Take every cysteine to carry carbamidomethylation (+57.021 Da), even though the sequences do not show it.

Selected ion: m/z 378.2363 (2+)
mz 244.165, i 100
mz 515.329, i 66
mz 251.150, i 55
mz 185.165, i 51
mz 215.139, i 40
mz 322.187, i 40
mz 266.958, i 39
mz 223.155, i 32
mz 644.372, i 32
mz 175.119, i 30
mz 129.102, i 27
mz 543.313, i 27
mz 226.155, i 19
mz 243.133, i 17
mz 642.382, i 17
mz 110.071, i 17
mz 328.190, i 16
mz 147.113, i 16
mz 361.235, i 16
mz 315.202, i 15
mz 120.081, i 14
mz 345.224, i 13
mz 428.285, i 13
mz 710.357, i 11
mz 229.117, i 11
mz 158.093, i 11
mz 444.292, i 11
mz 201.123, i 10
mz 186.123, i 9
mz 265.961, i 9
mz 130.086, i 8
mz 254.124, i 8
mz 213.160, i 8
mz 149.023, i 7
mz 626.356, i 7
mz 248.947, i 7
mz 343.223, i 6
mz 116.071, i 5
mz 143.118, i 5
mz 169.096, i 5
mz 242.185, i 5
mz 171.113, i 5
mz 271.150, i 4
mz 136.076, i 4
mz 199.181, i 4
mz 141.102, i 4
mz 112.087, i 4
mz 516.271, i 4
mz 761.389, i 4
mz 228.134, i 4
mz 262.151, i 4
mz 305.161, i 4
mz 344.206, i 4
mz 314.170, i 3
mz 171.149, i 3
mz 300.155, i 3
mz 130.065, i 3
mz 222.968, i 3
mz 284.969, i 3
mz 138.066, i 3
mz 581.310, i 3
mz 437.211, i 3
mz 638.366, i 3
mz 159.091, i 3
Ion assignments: 129.102 y1-H2O+ | 130.086 y1-NH3+ | 147.113 y1+ | 185.165 a2+ | 213.160 b2+ | 226.155 y2-H2O+ | 244.165 y2+ | 300.155 DLA internal | 315.202 y3+ | 328.190 b3+ | 428.285 y4+ | 543.313 y5+ | 642.382 y6+
Top candidate: IVDLAPK
Match probability: 0.99
Monoisotopic mass: 754.4589 Da; Mass error: -1.1 ppm; Share of listed intensity explained: 34%; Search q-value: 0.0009; Measured neutral mass: 754.458 Da

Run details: The protease here was trypsin. Instrument used: Q Exactive. Fragmentation used: HCD.